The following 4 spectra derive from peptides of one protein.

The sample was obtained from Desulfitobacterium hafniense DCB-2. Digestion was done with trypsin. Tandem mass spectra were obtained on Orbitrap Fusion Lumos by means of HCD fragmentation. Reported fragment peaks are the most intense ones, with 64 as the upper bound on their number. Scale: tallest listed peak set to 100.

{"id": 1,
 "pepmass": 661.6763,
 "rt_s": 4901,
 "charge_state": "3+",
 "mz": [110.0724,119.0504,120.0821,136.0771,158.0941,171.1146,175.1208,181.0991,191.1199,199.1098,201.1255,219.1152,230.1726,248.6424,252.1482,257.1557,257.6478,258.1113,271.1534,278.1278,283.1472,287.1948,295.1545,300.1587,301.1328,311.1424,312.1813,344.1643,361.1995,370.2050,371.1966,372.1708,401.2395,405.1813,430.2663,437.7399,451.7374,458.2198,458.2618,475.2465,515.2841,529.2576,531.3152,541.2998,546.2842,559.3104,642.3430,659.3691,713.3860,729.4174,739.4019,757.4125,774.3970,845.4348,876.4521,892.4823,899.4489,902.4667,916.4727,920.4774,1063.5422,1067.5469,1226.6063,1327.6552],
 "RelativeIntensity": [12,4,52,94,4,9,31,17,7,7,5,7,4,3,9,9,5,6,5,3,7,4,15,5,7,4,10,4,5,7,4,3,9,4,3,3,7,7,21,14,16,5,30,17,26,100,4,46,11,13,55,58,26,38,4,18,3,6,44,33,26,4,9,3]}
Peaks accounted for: y1 (175.1208); y2 (312.1813); y3 (475.2465); y4 (546.2842); y5 (659.3691); y6 (774.3970); y7 (845.4348); y8 (916.4727); y9 (1063.5422); y10 (1226.6063); y11 (1327.6552); b1 (287.1948); b2 (401.2395); b3 (458.2618); b4 (559.3104); b6 (757.4125); b7 (920.4774); b8 (1067.5469); y1-NH3 (158.0941); y2-NH3 (295.1545); y3-NH3 (458.2198); y4-NH3 (529.2576); y5-NH3 (642.3430); y8-NH3 (899.4489); b4-H2O (541.2998); b6-H2O (739.4019); b7-H2O (902.4667); a3 (430.2663); a4 (531.3152); a6 (729.4174); a7 (892.4823); int TP-CO (171.1146); int TP-H2O (181.0991); int FA-CO (191.1199); int TP (199.1098); int FA (219.1152); int AAD (258.1113); int YF-CO (283.1472); int TPT (300.1587); int YH (301.1328); int YF (311.1424); int AADI (371.1966); int AYH (372.1708); int FAAD (405.1813); immonium H (110.0724); immonium F (120.0821); immonium Y (136.0771); whole tag (230.1726)
Match: [+229.1629]-GNGTPTYFAADIAYHR (very high, 99%)

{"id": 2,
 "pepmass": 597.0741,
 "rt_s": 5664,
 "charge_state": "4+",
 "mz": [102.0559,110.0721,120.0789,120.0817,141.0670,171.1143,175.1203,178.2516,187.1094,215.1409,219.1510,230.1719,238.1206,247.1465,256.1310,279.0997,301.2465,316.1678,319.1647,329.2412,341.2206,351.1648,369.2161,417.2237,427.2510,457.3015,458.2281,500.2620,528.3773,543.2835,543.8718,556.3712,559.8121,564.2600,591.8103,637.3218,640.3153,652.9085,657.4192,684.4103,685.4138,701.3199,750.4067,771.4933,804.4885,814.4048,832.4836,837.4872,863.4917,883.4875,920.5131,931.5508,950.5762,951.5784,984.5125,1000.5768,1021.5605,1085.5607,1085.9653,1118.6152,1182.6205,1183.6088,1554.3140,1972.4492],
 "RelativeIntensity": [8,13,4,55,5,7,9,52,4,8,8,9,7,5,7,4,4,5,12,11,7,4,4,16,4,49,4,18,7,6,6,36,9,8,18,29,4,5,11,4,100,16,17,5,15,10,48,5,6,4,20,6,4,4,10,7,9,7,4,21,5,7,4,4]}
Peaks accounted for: y1 (175.1203); y4 (417.2237); y5 (564.2600); y6 (701.3199); y6(2+) (351.1648); y7 (814.4048); y9 (984.5125); y10 (1085.5607); y10(2+) (543.2835); y11 (1182.6205); y11(2+) (591.8103); b1 (329.2412); b2 (457.3015); b3 (556.3712); b4 (685.4138); b5 (832.4836); b6 (931.5508); y5-CH4SO (500.2620); y6-CH4SO (637.3218); y6-CH4SO(2+) (319.1647); y7-CH4SO (750.4067); y8-CH4SO (863.4917); y9-CH4SO (920.5131); y10-CH4SO (1021.5605); y11-CH4SO (1118.6152); y11-CH4SO(2+) (559.8121); y12-NH3(2+) (640.3153); b7-H2O (1000.5768); a1 (301.2465); a3 (528.3773); a4 (657.4192); a5 (804.4885); int GL (171.1143); int VS (187.1094); int FV-CO (219.1510); int PTG-H2O (238.1206); int FV (247.1465); int PTG (256.1310); int PTGL (369.2161); immonium E (102.0559); immonium H (110.0721); immonium F (120.0817); whole tag (230.1719)
Match: [+229.1629]-VQVEFVSANPTGLLHM[+15.9949]GNAR (very high, 99%)

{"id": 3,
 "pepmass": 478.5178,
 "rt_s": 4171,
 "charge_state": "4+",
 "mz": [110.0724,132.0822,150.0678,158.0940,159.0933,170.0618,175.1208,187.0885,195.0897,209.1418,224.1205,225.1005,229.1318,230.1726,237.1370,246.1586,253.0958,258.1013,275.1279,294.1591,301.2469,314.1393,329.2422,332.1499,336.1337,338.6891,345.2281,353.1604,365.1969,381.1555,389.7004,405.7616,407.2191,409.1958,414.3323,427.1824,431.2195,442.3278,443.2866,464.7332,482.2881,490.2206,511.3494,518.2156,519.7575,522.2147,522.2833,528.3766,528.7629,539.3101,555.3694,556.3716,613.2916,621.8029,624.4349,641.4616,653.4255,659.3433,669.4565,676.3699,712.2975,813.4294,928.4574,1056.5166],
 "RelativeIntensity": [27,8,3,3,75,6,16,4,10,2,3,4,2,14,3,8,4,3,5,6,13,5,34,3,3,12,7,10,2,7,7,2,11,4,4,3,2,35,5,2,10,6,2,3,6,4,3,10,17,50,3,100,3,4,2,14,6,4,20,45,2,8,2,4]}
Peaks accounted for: y1 (175.1208); y2 (246.1586); y3 (345.2281); y4 (482.2881); y5 (539.3101); y6 (676.3699); y6(2+) (338.6891); y7 (813.4294); y7(2+) (407.2191); y8 (928.4574); y8(2+) (464.7332); y10 (1056.5166); y10(2+) (528.7629); y11(2+) (621.8029); b1 (329.2422); b2 (442.3278); b3 (556.3716); b4 (669.4565); y1-NH3 (158.0940); y2-NH3 (229.1318); y5-NH3 (522.2833); y6-NH3 (659.3433); y10-H2O(2+) (519.7575); y11-NH3(2+) (613.2916); a1 (301.2469); a2 (414.3323); a3 (528.3766); a4 (641.4616); int HG (195.0897); int HV-CO (209.1418); int DH-CO (225.1005); int HV (237.1370); int DH (253.0958); int HH (275.1279); int GHV (294.1591); int HHG (332.1499); int GHVA (365.1969); int GADH (381.1555); int HGHV (431.2195); immonium H (110.0724); immonium W (159.0933); whole tag (230.1726)
Match: [+229.1629]-VINIWGADHHGHVAR (very high, 99%)

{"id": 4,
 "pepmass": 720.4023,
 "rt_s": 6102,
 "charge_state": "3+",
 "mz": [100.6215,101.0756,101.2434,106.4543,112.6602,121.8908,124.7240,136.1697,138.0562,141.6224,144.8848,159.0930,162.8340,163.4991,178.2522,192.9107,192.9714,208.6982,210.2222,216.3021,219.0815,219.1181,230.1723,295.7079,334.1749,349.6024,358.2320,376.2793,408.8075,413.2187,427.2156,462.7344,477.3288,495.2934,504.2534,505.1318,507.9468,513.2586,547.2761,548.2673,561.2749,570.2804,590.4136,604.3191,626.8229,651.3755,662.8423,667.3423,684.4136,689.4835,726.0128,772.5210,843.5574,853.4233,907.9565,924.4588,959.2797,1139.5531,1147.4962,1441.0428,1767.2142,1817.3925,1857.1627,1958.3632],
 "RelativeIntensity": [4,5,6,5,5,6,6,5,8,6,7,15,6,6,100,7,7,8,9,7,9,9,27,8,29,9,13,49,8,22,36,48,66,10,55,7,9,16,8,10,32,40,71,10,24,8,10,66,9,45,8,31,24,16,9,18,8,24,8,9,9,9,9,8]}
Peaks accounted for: y1 (376.2793); y2 (477.3288); y3 (590.4136); y3(2+) (295.7079); y4 (689.4835); b1 (358.2320); b2 (495.2934); b4 (667.3423); b4(2+) (334.1749); b5 (853.4233); b5(2+) (427.2156); b6 (924.4588); b6(2+) (462.7344); b7(2+) (513.2586); b8 (1139.5531); b8(2+) (570.2804); b9(2+) (626.8229); y5-CH4SO (772.5210); y6-CH4SO (843.5574); b7-H2O(2+) (504.2534); b8-H2O(2+) (561.2749); int AM[+15.9949] (219.0815); immonium W (159.0930); whole tag (230.1723)
Match: [+229.1629]-QHGDWATNLAM[+15.9949]VLTK[+229.1629] (very high, 99%)

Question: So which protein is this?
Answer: Arginine--tRNA ligase (argS, B8FZ89).

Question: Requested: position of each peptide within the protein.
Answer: QHGDWATNLAMVLTK (45-59), VQVEFVSANPTGLLHMGNAR (128-147), GNGTPTYFAADIAYHR (313-328), VINIWGADHHGHVAR (338-352).

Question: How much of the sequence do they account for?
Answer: The peptides include 66 of the 561 residues of the protein (12%).